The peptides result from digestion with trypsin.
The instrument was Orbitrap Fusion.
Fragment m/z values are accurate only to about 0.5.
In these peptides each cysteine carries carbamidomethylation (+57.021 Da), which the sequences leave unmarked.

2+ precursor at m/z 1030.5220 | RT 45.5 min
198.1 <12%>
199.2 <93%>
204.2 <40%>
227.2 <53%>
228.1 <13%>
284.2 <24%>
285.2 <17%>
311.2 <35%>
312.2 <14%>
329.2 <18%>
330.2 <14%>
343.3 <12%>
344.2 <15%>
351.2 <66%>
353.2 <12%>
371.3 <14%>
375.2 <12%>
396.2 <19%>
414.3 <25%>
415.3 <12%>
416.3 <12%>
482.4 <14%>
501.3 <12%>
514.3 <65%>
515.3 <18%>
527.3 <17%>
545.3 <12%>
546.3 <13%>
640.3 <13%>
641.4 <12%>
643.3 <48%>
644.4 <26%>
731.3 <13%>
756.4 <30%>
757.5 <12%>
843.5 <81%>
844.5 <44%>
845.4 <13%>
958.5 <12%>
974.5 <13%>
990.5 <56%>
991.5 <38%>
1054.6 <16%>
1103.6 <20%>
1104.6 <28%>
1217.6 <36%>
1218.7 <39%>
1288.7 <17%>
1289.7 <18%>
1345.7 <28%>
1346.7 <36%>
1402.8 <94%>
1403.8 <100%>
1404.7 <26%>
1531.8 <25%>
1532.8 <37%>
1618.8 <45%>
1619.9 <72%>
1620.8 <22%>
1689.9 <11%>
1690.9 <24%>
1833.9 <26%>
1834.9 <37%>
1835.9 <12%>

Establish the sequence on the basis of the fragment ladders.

With m/z 1030.5220 and charge 2+, the precursor has a neutral mass of 2059.029 Da.

Reading from the C-terminal end, the y series starts at water plus a proton (19.018):
y2 204.2: +185.2 = a gap, perhaps A + N, or G + K/Q
y3 351.2: +147.0 = F
y4 514.3: +163.1 = Y
y5 643.3: +129.0 = E
y6 756.4: +113.1 = L/I
y8 990.5: +234.1 = a gap, perhaps A + Y, or F + S, or H + P, or M(+15.99) + S
y9 1103.6: +113.1 = L/I
y10 1217.6: +114.0 = N
y11 1288.7: +71.1 = A
y12 1345.7: +57.0 = G
y13 1402.8: +57.1 = G
y14 1531.8: +129.0 = E
y15 1618.8: +87.0 = S
y16 1689.9: +71.1 = A
y18 1833.9: +144.0 = a gap, perhaps G + S
Delta mass, final y ion to intact peptide (MH+): 226.1 = a gap, perhaps E + P, or L/I + L/I

b series, N-terminal residue first, counted from a proton (1.007):
b2 227.2: +226.2 = a gap, perhaps E + P, or L/I + L/I
b3 284.2: +57.0 = G
b4 371.3: +87.1 = S

Together the steps give (226.2 Da)GSASEGGANL(234.1 Da)LEYF(185.2 Da), with each open stretch written as its mass. Leu and Ile weigh the same, so both are written L.

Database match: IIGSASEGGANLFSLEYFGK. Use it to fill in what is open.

- II: calculated 226.168, observed 226.2
- FS: calculated 234.100, observed 234.1
- GK: calculated 185.116, observed 185.2
The peptide's calculated mass is 2059.026 Da.

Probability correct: 99%
Marked peaks:
204.2	y2
351.2	y3
514.3	y4
643.3	y5
756.4	y6
990.5	y8
1103.6	y9
1217.6	y10
1288.7	y11
1345.7	y12
1402.8	y13
1531.8	y14
1618.8	y15
1689.9	y16
1833.9	y18
227.2	b2
284.2	b3
371.3	b4
353.2	b4-H2O
640.3	b7-H2O
199.2	a2
343.3	a4
414.3	a5
501.3	a6
843.5	y7 or b10
515.3	y4 iso1
644.4	y5 iso1
757.5	y6 iso1
991.5	y8 iso1
1403.8	y13 iso1
1834.9	y18 iso1